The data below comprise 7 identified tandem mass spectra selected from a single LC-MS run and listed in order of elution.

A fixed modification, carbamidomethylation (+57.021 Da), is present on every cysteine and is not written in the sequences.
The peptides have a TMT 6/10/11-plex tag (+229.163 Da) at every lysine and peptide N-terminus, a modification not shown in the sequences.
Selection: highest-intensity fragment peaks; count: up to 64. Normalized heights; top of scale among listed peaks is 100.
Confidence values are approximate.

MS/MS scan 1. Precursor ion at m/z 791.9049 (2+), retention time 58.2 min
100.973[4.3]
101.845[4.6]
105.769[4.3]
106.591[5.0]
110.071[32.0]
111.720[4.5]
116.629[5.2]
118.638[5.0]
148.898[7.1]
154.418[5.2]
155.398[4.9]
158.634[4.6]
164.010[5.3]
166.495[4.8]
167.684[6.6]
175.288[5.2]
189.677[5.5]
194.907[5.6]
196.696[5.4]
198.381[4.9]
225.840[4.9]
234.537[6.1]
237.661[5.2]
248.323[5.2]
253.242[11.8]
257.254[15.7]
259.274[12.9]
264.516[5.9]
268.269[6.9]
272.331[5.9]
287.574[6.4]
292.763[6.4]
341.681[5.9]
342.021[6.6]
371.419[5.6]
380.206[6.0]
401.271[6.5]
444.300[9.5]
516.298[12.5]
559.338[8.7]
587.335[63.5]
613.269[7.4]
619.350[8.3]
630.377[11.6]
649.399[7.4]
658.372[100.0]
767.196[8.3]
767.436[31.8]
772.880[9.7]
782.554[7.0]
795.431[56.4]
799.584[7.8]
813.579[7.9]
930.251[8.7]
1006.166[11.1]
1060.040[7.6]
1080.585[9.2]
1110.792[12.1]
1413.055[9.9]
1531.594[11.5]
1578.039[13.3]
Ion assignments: 516.30 b4, 587.34 b5, 658.37 b6, 795.43 b7, 559.34 a5, 630.38 a6, 767.44 a7, 110.07 Imm-H
Suggested sequence: SAGAAAHPDQSTQL
Assignment confidence: 90%
Alternatives: -

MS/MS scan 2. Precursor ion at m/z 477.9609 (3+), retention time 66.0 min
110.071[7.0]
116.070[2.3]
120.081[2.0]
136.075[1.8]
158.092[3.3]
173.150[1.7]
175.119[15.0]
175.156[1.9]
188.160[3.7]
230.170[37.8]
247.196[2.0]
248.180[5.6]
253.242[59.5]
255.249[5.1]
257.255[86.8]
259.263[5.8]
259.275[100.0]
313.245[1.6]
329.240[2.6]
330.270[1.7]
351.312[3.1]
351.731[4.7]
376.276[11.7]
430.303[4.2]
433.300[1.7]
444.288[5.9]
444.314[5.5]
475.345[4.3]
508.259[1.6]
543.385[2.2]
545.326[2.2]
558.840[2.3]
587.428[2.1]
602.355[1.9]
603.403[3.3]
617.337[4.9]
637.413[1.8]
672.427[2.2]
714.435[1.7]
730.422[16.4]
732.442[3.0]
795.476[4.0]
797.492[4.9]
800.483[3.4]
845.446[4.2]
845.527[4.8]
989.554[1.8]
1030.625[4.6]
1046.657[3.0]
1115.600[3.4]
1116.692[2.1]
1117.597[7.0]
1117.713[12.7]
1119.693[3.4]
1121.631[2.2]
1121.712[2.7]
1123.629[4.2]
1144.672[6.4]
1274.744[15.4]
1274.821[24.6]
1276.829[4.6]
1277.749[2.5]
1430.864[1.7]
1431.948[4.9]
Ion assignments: 175.12 y1, 845.45 y7, 587.43 b1, 1030.63 b5, 158.09 y1-NH3, 230.17 whole tag
Suggested sequence: KLESNINR
Assignment confidence: 90%
Alternatives: -

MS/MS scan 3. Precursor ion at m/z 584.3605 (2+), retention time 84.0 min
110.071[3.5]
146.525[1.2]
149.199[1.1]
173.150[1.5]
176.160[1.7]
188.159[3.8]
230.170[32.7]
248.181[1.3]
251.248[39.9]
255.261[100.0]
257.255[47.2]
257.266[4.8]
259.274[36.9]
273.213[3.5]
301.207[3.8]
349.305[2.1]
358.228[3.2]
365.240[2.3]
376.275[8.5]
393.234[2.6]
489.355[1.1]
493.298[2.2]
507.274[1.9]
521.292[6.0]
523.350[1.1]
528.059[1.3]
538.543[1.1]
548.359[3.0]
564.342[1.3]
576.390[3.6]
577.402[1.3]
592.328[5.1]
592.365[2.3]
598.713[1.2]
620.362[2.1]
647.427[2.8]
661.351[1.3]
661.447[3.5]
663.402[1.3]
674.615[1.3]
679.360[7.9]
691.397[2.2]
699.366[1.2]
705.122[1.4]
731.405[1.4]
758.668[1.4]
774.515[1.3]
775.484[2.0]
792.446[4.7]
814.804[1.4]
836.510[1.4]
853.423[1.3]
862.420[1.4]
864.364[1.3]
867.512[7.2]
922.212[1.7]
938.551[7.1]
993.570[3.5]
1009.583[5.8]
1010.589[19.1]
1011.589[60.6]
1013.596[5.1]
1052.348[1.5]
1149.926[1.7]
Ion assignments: 376.28 y1, 489.36 y2, 576.39 y3, 647.43 y4, 867.51 y6, 301.21 b1, 358.23 b2, 521.29 b3, 592.33 b4, 679.36 b5, 792.45 b6, 661.35 b5-H2O, 273.21 a1, 493.30 a3, 230.17 whole tag
Suggested sequence: AGYASLK
Assignment confidence: 90%
Alternatives: -

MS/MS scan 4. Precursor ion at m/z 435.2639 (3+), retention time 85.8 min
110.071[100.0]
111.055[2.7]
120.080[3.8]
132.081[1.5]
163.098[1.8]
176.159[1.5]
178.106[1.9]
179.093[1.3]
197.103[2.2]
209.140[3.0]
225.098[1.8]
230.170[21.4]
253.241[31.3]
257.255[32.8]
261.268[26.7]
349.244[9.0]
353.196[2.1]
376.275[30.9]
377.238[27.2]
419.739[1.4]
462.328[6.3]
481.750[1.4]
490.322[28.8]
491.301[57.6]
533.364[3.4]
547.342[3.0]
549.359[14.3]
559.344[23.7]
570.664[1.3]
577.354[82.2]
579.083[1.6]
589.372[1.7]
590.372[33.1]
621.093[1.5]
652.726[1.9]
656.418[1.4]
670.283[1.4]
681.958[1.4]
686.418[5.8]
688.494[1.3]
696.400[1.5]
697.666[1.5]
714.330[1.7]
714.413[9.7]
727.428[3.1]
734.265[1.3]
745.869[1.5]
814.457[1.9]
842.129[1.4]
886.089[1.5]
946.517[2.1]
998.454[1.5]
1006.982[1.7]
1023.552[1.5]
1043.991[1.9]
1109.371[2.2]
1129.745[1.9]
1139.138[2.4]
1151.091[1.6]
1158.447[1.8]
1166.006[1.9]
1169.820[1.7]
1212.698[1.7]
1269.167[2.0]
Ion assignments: 376.28 y1, 491.30 y2, 590.37 y3, 727.43 y4, 814.46 y5, 377.24 b1, 490.32 b2, 577.35 b3, 714.41 b4, 559.34 b3-H2O, 696.40 b4-H2O, 349.24 a1, 462.33 a2, 549.36 a3, 686.42 a4, 197.10 internal-SH-CO, 225.10 internal-SH, 110.07 Imm-H, 120.08 Imm-F, 230.17 whole tag
Suggested sequence: FLSHVDK
Assignment confidence: 99%
Alternatives: -

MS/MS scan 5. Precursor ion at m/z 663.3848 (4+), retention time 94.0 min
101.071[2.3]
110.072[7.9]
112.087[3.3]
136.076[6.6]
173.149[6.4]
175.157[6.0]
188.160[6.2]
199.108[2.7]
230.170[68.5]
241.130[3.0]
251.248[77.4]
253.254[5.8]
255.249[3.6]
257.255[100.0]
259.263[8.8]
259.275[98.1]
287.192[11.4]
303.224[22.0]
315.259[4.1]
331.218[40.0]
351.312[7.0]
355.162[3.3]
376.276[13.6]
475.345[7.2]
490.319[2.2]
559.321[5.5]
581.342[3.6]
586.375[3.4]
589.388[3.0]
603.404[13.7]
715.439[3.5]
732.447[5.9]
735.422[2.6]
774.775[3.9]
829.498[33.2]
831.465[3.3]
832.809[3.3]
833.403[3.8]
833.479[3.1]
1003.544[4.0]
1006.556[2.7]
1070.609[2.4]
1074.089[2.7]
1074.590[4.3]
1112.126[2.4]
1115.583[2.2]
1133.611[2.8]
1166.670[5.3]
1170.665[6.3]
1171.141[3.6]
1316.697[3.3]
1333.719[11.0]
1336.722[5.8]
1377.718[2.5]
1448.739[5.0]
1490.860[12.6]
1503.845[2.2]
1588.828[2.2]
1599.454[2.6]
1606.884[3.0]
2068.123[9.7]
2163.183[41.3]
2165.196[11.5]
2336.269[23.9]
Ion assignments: 376.28 y1, 475.35 y2, 603.40 y3, 732.45 y4, 829.50 y5, 1490.86 y10, 1112.13 y14^2, 331.22 b1, 586.38 y3-NH3, 303.22 a1, 355.16 internal-PEQ, 715.44 internal-PPYK, 101.07 Imm-Q, 112.09 Imm-R-NH3, 136.08 Imm-Y, 230.17 whole tag
Suggested sequence: TPPYKDQYITRPEQVK
Assignment confidence: 99%
Alternatives: -

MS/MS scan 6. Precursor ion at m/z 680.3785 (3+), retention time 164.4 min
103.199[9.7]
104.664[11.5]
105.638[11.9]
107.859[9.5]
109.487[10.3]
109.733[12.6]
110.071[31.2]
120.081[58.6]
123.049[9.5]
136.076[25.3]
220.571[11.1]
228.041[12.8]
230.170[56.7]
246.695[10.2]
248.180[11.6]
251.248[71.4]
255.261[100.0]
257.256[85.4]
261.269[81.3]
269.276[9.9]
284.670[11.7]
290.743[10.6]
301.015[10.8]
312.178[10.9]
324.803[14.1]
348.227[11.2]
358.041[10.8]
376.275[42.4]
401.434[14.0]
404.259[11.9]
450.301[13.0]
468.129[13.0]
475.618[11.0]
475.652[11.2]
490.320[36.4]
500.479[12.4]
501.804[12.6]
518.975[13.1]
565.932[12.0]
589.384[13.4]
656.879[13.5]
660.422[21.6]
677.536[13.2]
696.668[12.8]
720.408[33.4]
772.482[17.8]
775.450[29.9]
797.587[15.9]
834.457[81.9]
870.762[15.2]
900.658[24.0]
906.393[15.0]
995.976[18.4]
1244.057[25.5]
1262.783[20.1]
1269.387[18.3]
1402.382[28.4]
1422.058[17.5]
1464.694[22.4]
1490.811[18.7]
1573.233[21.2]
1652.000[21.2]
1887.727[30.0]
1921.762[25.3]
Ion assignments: 376.28 y1, 589.38 y3, 660.42 y4, 775.45 y5, 490.32 b2, 720.41 b4, 834.46 b5, 120.08 Imm-F, 230.17 whole tag
Suggested sequence: FLTENPSFVDAVNK
Assignment confidence: 99%
Alternatives: -

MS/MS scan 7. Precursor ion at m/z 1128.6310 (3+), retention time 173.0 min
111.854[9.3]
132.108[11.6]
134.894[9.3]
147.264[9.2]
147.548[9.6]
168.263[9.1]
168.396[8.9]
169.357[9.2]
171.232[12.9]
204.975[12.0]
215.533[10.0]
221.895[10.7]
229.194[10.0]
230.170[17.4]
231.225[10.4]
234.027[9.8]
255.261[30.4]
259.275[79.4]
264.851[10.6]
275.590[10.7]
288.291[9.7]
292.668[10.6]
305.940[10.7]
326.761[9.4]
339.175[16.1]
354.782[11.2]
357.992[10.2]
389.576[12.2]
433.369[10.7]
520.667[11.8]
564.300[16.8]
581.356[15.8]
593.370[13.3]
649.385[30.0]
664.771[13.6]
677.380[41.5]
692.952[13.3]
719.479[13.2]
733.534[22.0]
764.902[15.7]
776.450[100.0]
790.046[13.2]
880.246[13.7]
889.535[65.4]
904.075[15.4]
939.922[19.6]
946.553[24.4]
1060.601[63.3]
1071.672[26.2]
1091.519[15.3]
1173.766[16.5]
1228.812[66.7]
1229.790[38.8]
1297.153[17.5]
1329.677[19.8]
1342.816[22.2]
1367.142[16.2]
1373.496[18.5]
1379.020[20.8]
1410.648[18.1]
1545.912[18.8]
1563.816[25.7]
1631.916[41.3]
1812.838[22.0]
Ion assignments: 733.53 y2, 1228.81 y7, 1631.92 y12, 564.30 b3, 677.38 b4, 776.45 b5, 889.54 b6, 946.55 b7, 1060.60 b8, 649.39 a4, 230.17 whole tag
Suggested sequence: GYNIVLGNPDGVNPLSGGSDPGILDKK
Assignment confidence: 90%
Alternatives: -

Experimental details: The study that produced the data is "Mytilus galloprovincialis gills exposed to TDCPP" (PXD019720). The sample analysed here came from Mytilus galloprovincialis. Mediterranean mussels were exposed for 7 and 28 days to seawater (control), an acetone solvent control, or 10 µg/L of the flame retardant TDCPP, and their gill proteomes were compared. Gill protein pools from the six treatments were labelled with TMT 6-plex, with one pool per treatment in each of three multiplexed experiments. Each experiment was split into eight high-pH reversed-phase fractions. The sample: run type: fraction series; material: gills; mixed conditions: control, solvent control (acetone) and TDCPP 10 µg/L at 7 and 28 days; extract: high pH reversed-phase peptide fraction; fraction: fraction 6. The protein sample was treated with trypsin for digestion. MS/MS acquired on LTQ Orbitrap Elite.